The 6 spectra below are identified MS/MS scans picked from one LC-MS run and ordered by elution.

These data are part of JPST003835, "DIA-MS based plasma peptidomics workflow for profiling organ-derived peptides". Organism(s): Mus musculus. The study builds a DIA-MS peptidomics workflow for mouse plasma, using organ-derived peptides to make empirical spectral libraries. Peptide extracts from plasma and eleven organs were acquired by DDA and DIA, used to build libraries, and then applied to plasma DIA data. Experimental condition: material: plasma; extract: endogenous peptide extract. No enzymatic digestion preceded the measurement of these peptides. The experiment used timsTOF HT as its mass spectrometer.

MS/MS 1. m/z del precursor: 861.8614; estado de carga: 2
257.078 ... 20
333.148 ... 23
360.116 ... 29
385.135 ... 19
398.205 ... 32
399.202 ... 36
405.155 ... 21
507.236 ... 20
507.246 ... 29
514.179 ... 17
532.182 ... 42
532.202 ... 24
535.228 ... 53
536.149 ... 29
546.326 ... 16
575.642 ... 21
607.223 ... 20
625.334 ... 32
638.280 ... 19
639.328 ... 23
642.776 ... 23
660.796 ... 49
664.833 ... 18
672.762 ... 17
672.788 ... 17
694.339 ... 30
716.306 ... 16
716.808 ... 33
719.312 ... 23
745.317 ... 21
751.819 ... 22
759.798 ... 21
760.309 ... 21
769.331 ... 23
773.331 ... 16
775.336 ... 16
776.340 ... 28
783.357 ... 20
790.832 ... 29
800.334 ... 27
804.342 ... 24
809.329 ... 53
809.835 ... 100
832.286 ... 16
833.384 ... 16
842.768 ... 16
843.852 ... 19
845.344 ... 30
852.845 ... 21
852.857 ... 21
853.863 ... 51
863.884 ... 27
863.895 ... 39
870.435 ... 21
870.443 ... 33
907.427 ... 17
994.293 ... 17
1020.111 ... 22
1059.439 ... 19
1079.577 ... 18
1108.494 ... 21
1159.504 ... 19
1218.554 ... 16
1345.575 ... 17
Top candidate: DATDEDLTSHMKSGES
Estimated probability: 0.99
Assignments: {"385.135": "b4-H2O", "507.236": "y5", "514.179": "b5-H2O", "532.182": "b5", "638.280": "y6", "660.796": "y12^2+", "672.788": "b12^2+", "716.306": "b13^2+", "760.309": "b7", "775.336": "y7", "800.334": "b15-H2O^2+", "804.342": "y15^2+", "809.329": "b15^2+", "809.835": "b15^2+ iso1", "845.344": "y8-NH3", "852.857": "precursor-H2O^2+"}

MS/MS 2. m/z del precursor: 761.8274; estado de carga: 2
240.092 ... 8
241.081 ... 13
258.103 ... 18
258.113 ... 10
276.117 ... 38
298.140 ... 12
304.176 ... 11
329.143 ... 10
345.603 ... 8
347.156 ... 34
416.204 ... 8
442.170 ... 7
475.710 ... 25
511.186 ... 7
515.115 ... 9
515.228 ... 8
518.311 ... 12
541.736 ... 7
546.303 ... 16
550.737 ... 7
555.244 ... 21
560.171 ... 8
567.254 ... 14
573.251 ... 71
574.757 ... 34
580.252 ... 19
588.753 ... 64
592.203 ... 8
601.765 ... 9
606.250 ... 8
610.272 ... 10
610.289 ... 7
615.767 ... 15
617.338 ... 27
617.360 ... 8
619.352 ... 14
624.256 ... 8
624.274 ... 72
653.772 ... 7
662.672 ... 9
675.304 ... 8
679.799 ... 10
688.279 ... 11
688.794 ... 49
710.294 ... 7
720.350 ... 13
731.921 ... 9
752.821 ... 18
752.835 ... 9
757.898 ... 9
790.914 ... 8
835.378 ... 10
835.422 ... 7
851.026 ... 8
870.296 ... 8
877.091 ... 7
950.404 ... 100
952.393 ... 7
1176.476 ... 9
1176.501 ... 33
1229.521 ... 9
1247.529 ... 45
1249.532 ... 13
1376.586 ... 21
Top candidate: FRELACDDPEAEQ
Estimated probability: 0.99
Assignments: {"276.117": "y2", "298.140": "int PEA", "304.176": "b2", "329.143": "y3-H2O", "347.156": "y3", "475.710": "b8^2+", "515.228": "b9-H2O^2+", "518.311": "a4", "546.303": "b4", "555.244": "y5-H2O", "573.251": "y5", "588.753": "b10^2+", "617.338": "b5", "624.274": "b11^2+", "688.279": "y6", "688.794": "b12^2+", "720.350": "b6", "752.821": "precursor-H2O^2+", "835.378": "b7", "950.404": "b8", "1176.501": "b10", "1229.521": "b11-H2O", "1247.529": "b11", "1376.586": "b12"}

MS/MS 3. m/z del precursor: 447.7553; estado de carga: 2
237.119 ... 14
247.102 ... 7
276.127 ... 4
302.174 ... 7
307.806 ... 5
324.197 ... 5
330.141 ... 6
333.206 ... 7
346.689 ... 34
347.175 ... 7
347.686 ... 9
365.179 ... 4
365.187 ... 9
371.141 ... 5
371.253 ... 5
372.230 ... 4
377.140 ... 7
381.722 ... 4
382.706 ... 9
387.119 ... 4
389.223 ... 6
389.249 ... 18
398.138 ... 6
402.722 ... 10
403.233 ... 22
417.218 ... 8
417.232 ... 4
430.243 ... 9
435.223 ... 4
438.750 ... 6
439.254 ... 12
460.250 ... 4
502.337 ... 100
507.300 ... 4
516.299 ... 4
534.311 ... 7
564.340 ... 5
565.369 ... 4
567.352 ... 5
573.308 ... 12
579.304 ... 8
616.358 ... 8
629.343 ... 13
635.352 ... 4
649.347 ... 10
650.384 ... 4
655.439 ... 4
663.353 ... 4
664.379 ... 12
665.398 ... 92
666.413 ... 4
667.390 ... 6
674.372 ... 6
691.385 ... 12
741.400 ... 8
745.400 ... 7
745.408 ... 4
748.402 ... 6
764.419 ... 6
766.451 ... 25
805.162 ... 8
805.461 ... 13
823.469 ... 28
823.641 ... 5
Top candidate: AGTYIRTL
Estimated probability: 0.99
Assignments: {"324.197": "y5-H2O^2+", "333.206": "y5^2+", "372.230": "y3-NH3", "389.249": "y3", "403.233": "y7-H2O^2+", "435.223": "int GTYI", "438.750": "precursor-H2O^2+", "502.337": "y4", "665.398": "y5", "745.400": "b7-H2O", "766.451": "y6", "805.461": "y7-H2O", "823.469": "y7"}

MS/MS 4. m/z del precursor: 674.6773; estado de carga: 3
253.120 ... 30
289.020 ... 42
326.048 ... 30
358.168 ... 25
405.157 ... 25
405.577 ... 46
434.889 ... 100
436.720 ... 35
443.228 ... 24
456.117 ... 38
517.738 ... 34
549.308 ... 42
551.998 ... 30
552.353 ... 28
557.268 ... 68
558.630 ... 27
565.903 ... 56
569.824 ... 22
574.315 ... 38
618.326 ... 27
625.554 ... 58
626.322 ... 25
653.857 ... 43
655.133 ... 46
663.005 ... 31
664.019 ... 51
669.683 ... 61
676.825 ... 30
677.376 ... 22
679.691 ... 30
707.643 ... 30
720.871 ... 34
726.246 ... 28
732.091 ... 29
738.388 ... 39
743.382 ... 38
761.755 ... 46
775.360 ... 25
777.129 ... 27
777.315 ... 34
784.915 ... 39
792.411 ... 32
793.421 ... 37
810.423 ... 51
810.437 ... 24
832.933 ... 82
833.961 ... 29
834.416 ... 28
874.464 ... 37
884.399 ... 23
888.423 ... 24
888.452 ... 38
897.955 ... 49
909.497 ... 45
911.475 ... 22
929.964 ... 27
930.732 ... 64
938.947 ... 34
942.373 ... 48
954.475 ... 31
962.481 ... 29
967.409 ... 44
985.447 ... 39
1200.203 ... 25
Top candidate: VEEPKNLVKTNCDLYEK
Estimated probability: 0.90
Assignments: {"552.353": "int PKNLV", "557.268": "y9^2+", "569.824": "b10^2+", "618.326": "b11-NH3^2+", "792.411": "b14^2+", "793.421": "b7-NH3", "810.437": "b7", "832.933": "y14^2+", "884.399": "y7", "888.452": "y15-H2O^2+", "909.497": "b8", "929.964": "b16-NH3^2+", "967.409": "y8-H2O", "985.447": "y8"}

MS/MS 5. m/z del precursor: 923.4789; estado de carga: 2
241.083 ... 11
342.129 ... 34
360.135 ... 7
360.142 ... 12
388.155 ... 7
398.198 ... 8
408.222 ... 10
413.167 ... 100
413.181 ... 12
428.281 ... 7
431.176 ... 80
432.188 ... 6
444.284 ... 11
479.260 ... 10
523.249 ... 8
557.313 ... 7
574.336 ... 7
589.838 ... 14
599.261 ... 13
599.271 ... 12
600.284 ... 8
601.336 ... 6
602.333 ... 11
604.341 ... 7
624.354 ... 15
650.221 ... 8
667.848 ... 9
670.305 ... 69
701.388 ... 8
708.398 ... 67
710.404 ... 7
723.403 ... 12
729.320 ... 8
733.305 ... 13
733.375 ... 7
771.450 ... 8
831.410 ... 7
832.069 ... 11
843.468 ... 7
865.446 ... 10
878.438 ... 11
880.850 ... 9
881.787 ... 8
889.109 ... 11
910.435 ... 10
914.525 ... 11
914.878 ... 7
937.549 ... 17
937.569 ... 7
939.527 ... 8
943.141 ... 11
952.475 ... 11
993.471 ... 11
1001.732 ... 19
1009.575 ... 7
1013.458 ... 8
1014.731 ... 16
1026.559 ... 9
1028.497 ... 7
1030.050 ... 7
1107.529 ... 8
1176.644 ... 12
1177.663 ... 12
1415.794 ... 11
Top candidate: [Acetyl]-SETAPAAPAAPAPVEKTPV
Estimated probability: 0.90
Assignments: {"241.083": "b2-H2O", "342.129": "b3-H2O", "360.142": "b3", "408.222": "int PAAPA", "413.167": "b4-H2O", "431.176": "b4", "444.284": "y4", "479.260": "int PAAPAA", "599.271": "b6", "624.354": "y13^2+", "670.305": "b7", "708.398": "y15^2+", "937.549": "y9", "1176.644": "y12", "1415.794": "y15"}

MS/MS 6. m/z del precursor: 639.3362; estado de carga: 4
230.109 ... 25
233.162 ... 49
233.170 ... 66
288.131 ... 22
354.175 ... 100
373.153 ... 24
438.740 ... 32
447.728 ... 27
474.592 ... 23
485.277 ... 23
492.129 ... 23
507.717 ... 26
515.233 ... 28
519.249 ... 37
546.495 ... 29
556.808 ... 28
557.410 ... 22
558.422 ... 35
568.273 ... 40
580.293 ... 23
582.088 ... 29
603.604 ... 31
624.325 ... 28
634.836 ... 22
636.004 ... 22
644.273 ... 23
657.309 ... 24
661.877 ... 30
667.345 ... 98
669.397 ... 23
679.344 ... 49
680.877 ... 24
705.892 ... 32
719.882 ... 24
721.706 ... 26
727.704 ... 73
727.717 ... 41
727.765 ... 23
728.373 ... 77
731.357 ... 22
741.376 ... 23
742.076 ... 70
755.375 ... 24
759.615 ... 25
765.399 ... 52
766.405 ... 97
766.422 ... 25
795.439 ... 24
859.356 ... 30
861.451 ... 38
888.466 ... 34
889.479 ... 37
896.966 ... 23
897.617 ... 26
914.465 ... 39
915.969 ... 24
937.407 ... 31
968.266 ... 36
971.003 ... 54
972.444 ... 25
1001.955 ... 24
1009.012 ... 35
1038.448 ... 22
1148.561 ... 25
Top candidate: FIIFEEHTQSPIFLGKVVDPTH
Estimated probability: 0.90
Assignments: {"233.162": "a2", "354.175": "y3", "519.249": "int IFEE", "556.808": "y10^2+", "568.273": "y5", "634.836": "precursor-H2O^4+", "661.877": "y12^2+", "667.345": "y6", "727.704": "y19^3+", "765.399": "y20^3+", "795.439": "y7", "888.466": "y16^2+", "1009.012": "y18-NH3^2+"}